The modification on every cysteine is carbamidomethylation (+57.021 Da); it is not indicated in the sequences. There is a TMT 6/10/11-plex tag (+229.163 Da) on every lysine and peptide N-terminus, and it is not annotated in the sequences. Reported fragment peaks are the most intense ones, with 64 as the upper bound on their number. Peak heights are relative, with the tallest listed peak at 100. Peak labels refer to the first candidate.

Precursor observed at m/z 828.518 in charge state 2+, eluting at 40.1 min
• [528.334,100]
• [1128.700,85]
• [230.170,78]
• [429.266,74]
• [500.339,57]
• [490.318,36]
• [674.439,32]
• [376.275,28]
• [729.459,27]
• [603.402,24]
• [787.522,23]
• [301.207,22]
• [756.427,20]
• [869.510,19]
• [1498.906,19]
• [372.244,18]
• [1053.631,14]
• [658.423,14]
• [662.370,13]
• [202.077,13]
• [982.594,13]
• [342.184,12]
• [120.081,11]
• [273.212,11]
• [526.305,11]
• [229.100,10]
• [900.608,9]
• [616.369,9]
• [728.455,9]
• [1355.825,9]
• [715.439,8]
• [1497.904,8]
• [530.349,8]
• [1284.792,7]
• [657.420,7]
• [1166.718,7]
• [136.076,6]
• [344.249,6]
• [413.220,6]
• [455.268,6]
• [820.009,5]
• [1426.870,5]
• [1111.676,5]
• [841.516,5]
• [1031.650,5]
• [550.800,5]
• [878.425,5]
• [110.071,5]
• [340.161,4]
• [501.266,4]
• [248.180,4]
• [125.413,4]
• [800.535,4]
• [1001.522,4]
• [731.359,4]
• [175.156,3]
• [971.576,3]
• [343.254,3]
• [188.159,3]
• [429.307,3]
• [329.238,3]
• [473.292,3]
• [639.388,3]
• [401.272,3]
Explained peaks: y1 = 376.275 | y2 = 490.318 | y3 = 603.402 | y4 = 674.439 | y5 = 787.522 | y6 = 900.608 | y7 = 1031.650 | y8 = 1128.700 | y10 = 1284.792 | y11 = 1355.825 | b1 = 301.207 | b2 = 372.244 | b3 = 429.266 | b4 = 528.334 | b6 = 756.427 | b7 = 869.510 | b8 = 982.594 | b9 = 1053.631 | b10 = 1166.718 | y2-NH3 = 473.292 | y8-NH3 = 1111.676 | a1 = 273.212 | a2 = 344.249 | a3 = 401.272 | a4 = 500.339 | a7 = 841.516 | prec-NH3(2+) = 820.009 | internal-PM = 229.100 | internal-PMI = 342.184 | internal-PMII = 455.268 | internal-PMIIA = 526.305 | internal-PMIIAI = 639.388 | cleaved tag = 230.170
Best candidate: AAGVPMIIAINK [0.50] or AAGVPMIIALNK [0.50]
Mass alone cannot separate the I and L versions.
Precursor neutral mass: 1655.021 Da

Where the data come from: organism=Chryseobacterium sp. P567. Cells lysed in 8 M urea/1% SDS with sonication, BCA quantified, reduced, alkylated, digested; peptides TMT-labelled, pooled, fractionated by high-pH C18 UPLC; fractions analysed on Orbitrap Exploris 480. The sample: strain: WX1; material: cells; time: 24 h; medium: doxycycline degradation medium. For digestion, trypsin was used. Peptides were fragmented with HCD and the spectra were recorded on Orbitrap Exploris 480.